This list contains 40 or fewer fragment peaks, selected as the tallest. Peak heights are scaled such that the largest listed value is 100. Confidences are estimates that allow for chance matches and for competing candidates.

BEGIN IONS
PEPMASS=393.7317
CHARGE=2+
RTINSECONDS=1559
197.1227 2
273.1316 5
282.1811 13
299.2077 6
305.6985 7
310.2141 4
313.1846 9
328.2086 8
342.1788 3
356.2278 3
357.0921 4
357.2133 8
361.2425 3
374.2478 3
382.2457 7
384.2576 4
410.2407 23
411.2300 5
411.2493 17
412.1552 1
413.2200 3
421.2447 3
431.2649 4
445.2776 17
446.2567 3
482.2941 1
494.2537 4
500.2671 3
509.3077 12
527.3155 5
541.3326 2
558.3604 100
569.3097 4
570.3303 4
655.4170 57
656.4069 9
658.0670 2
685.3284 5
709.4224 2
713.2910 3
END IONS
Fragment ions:
  558.3604 y5
  655.4170 y6
  410.2407 internal-PLAQ
  445.2776 y4
  282.1811 internal-PLA
  509.3077 internal-PLAQV
  313.1846 internal-LAQ
  328.2086 y6++
  357.2133 y3-NH3
  342.1788 b3
  413.2200 b4
  356.2278 y3-H2O
  541.3326 y5-NH3
Peptide matches: {"MPLAQVK": "near certain, 99%"}
Modifications: none
Calculated mass: 785.4469 Da
Mass error: +2.4 ppm
Backbone bonds with an ion: 4 of 6
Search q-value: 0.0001
Protein match: Trigger factor (SAMN05444388_101211, A0A1M5G1I2)
Position in protein: 36-42
Species: Flavobacterium johnsoniae
Order not fixed by the main ion series: Q5-K7

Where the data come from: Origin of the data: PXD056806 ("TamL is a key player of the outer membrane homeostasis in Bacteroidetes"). The sample derives from Flavobacterium johnsoniae. enzyme=trypsin. Instrument for these spectra: timsTOF Pro.